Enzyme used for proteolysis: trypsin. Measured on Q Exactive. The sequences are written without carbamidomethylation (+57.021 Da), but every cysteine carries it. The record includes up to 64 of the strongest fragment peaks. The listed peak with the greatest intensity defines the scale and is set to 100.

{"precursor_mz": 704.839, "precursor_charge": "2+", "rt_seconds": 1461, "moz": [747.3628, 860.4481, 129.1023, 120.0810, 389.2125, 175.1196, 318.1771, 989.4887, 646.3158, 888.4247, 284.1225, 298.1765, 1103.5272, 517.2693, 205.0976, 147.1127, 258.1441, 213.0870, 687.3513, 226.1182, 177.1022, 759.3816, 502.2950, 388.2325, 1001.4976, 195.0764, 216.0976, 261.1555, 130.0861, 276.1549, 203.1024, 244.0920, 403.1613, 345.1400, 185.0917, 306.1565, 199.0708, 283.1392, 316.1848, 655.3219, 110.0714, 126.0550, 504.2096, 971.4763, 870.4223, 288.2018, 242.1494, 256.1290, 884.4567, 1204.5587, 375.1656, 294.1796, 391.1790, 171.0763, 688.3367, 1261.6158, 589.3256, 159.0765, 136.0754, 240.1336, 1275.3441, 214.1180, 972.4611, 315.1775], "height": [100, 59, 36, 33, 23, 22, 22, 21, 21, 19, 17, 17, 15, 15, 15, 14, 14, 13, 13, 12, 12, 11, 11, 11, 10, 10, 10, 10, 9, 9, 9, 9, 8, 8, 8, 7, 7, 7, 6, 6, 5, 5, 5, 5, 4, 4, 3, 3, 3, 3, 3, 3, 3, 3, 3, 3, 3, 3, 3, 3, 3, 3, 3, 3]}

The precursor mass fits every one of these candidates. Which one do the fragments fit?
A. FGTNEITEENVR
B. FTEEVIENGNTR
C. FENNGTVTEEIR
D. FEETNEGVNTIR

Candidate A, FGTNEITEENVR. Number of matched b and y ions: 11 for A, 2 for B, 3 for C and 3 for D.

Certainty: 99%
Fragment matches:
120.0810: imm(F)
159.0765: internal GT
175.1196: y1+
177.1022: a2+
205.0976: b2+
214.1180: internal NV
216.0976: internal TN
244.0920: internal NE
345.1400: internal TNE
388.2325: y3+
403.1613: b4-NH3+
517.2693: y4+
646.3158: y5+
747.3628: y6+
860.4481: y7+
971.4763: y8-H2O+
972.4611: y8-NH3+
989.4887: y8+
1103.5272: y9+
1204.5587: y10+
1261.6158: y11+